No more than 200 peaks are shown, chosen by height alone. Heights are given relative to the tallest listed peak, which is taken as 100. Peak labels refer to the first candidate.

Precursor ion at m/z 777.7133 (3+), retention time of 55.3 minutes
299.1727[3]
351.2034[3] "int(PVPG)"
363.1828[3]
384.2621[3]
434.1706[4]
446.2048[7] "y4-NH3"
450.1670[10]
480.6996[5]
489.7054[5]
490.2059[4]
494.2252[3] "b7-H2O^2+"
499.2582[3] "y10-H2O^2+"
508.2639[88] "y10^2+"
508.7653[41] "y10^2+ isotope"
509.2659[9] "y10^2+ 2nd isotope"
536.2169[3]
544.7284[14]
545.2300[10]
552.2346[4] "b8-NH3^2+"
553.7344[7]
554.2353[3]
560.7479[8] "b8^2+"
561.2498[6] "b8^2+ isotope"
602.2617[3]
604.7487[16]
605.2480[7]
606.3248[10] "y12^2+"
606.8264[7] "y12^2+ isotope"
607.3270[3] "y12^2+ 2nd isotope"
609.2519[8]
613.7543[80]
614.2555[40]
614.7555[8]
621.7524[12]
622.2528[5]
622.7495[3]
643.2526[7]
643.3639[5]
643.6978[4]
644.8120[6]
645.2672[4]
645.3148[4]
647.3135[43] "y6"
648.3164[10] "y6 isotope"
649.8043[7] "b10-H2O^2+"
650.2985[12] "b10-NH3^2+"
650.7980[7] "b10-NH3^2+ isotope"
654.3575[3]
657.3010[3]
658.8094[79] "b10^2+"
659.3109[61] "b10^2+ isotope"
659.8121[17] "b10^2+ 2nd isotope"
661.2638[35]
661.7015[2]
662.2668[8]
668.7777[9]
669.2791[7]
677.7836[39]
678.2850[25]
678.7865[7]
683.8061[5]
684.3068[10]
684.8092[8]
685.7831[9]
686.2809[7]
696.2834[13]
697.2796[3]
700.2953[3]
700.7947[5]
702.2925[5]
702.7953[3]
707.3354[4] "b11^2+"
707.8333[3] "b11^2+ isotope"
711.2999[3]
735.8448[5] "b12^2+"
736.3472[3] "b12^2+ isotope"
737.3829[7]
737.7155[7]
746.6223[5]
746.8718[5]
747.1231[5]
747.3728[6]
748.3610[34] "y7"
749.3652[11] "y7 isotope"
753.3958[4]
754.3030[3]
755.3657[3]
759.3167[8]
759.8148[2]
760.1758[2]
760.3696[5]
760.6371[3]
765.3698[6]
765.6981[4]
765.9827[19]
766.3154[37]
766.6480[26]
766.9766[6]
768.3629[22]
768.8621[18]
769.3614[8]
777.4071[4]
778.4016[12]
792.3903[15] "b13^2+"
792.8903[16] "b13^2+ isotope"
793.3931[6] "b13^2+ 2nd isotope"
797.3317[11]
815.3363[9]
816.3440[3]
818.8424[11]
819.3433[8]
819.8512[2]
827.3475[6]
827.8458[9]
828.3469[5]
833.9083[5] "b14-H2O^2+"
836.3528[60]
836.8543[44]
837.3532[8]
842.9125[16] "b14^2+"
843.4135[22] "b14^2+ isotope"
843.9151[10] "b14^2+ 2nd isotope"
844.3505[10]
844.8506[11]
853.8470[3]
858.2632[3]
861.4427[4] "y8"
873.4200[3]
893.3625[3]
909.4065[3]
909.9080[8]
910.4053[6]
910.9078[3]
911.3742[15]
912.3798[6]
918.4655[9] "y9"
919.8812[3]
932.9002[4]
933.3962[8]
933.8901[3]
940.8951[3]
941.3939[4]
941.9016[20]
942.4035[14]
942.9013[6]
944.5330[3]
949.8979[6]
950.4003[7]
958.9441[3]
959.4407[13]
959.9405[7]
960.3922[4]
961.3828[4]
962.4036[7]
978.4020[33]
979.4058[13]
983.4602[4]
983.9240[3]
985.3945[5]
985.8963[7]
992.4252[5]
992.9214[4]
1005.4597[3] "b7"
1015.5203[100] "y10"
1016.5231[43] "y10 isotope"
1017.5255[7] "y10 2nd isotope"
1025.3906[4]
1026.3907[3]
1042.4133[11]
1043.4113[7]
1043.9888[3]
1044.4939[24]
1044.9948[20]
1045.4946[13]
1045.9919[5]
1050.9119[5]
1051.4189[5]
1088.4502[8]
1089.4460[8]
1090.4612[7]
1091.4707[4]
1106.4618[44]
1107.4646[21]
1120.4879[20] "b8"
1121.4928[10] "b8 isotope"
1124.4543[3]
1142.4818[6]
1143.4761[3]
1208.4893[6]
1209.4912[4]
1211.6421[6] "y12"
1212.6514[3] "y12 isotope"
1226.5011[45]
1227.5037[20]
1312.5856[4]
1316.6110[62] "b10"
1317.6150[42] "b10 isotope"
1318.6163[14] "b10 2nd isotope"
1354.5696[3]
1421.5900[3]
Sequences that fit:
1. WFKDHYQDPVPGITPSSSNR (confidence 90%)
PTMs: none
Chemical formula: C105H151N29O32
Calculated mass: 2330.1080 Da
Precursor mass error: +4.3 ppm
Matched intensity: 38%
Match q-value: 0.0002
Neutral mass: 2330.118 Da
Stretches of unproven order: W1-Q7, P9-V10, P15-R20

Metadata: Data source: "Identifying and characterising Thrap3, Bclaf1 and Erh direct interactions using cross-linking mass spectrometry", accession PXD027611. Sample: Mus musculus. Cleavage enzyme: trypsin. Mass spectrometer: Orbitrap Fusion Lumos. Fragmentation method: CID.